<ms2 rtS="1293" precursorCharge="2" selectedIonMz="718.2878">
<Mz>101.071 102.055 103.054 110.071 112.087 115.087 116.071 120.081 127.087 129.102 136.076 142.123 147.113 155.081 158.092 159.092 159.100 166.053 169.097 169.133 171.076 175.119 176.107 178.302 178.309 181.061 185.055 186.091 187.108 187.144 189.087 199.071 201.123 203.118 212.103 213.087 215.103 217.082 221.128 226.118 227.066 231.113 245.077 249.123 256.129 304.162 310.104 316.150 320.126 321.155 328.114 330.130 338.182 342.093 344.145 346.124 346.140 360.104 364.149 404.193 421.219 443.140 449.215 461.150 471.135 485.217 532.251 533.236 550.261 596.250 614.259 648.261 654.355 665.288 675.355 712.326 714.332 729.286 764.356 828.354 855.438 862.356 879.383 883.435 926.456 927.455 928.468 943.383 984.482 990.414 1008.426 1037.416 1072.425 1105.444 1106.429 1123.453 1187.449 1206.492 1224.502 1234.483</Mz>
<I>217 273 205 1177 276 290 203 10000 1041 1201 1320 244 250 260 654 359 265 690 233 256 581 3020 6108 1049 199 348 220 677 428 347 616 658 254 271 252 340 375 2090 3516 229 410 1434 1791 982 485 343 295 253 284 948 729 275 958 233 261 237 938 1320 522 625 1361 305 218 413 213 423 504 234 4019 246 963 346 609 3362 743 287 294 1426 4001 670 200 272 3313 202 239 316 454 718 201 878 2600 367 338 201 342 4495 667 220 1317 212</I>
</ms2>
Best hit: FTDEDVDEM(ox)YR
Certainty: very strong, 99%
Modified residues: oxidation on M9
Mass error: +0.1 ppm
Cleavages seen: 9 of 10
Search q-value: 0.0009
Neutral mass: 1434.561 Da
Residues whose order the peaks leave open: F1-T2
Interpreted peaks: 102.055 (imm(E)); 112.087 (imm(R-17)); 120.081 (imm(F)); 136.076 (imm(Y)); 158.092 (y(1)-17); 175.119 (y(1)); 221.128 (a(2)); 231.113 (b(2)-18); 249.123 (b(2)); 321.155 (y(2)-17); 328.114 (internal TDE-18); 330.130 (internal DVD); 338.182 (y(2)); 342.093 (internal DED-18); 344.145 (internal EDV); 346.124 (internal TDE); 346.140 (b(3)-18); 360.104 (internal DED); 364.149 (b(3)); 421.219 (y(3)-64); 461.150 (internal TDED); 485.217 (y(3)); 550.261 (y(4)-64); 596.250 (y(4)-18); 614.259 (y(4)); 665.288 (y(5)-64); 729.286 (y(5)); 764.356 (y(6)-64); 828.354 (y(6)); 879.383 (y(7)-64); 943.383 (y(7)); 1008.426 (y(8)-64); 1072.425 (y(8)); 1123.453 (y(9)-64); 1187.449 (y(9)); 1224.502 (y(10)-64)

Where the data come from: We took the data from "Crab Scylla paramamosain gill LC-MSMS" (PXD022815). Sample: Scylla paramamosain. The enzyme used for digestion was trypsin. Mass spectrometer: Orbitrap Fusion Lumos. Fragmentation method: HCD.